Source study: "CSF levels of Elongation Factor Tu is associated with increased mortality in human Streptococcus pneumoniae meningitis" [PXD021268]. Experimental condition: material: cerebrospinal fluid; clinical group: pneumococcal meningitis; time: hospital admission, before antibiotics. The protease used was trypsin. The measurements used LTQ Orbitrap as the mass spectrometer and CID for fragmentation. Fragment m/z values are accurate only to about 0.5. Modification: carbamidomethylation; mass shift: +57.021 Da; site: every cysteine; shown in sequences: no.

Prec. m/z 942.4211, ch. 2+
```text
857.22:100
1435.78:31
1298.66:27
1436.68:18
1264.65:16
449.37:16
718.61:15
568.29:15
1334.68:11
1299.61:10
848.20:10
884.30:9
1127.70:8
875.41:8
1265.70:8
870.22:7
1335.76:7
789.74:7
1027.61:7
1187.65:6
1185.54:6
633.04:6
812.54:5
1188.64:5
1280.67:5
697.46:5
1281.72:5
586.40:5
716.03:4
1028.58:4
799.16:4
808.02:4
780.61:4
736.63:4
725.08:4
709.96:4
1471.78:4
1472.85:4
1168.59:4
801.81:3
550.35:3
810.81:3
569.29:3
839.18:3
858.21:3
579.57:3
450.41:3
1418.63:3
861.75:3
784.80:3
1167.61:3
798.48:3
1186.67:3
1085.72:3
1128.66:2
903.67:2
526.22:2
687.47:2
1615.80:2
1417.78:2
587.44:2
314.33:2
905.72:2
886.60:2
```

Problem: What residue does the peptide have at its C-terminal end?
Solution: Valine (V)

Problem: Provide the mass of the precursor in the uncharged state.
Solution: It is 1882.828 Da, since (m/z − 1.00728) × 2 gives that value.

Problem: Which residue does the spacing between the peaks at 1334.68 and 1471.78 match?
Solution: Observed difference: 137.10. Matching residue: histidine (H). Residue mass: 137.06.

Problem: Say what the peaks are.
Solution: 449.37: y4 | 586.40: y5 +H | 812.54: y7 +LI | 1027.61: y10 +GGT | 1187.65: y11 +C | 1334.68: y12 +F | 1471.78: y13 +H | 1615.80: y15 +GS | 857.22: y16 2+ +P | 550.35: b6 | 697.46: b7 +F | 1185.54: b12 | 1298.66: b13 +I | 1435.78: b14 +H | 718.61: b14 2+ | 884.30: b17 2+ +PSF | 568.29: y5-H2O | 848.20: y16-H2O 2+ | 1167.61: b12-H2O | 1168.59: b12-NH3 | 1280.67: b13-H2O | 1417.78: b14-H2O | 1418.63: b14-NH3 | 450.41: y4 isotope | 587.44: y5 isotope | 1028.58: y10 isotope | 1186.67: b12 isotope | 1188.64: y11 isotope | 1299.61: b13 isotope | 1335.76: y12 isotope | 1436.68: b14 isotope | 1472.85: y13 isotope

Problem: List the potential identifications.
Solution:
1) GNPGSHFCGGTLIHPSFV (0.99)

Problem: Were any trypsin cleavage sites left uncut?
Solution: Missed sites: 0.

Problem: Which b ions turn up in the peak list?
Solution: b6, b7, b12, b13, b14 and b17.

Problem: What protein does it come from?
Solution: Myeloblastin (PRTN3, P24158), residues 49 to 66.

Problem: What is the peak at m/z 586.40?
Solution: What appears at m/z 586.40 is y5, namely the last 5 residues (HPSFV), charge 1+.